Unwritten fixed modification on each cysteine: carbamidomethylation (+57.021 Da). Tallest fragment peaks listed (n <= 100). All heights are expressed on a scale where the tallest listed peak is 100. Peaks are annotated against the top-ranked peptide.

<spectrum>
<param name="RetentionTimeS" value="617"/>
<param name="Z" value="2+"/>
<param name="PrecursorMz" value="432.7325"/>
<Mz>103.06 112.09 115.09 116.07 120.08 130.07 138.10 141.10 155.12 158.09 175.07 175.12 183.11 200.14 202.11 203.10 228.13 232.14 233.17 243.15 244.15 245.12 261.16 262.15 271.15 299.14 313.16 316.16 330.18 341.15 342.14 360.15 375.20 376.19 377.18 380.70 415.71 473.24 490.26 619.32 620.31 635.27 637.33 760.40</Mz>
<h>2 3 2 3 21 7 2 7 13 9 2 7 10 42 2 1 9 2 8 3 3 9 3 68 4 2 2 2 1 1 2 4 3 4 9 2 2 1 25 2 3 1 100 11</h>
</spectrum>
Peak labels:
mz,ion
112.09,R-NH3 immonium
120.08,F immonium
158.09,y1-NH3
175.12,y1
200.14,a2
228.13,b2
233.17,int(IF-CO)
245.12,y2-NH3
261.16,int(IF)
262.15,y2
360.15,y3-NH3
375.20,b3
376.19,int(FLD)
377.18,y3
473.24,y4-NH3
490.26,y4
619.32,y5-H2O
620.31,y5-NH3
637.33,y5
Interpretation: NIFLDSR
Confidence in the match: confident
Other candidates: none close
PTMs: none; Monoisotopic mass: 863.4501 Da; Precursor mass error: +0.4 ppm; Backbone bonds with an ion: 5 of 6; Measured neutral mass: 863.450 Da; Termini: one end was not made by the enzyme; Residues whose order the peaks leave open: N1-I2

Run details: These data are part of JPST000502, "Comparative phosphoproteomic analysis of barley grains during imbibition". The digest was prepared with trypsin. Spectra were acquired on TripleTOF 5600.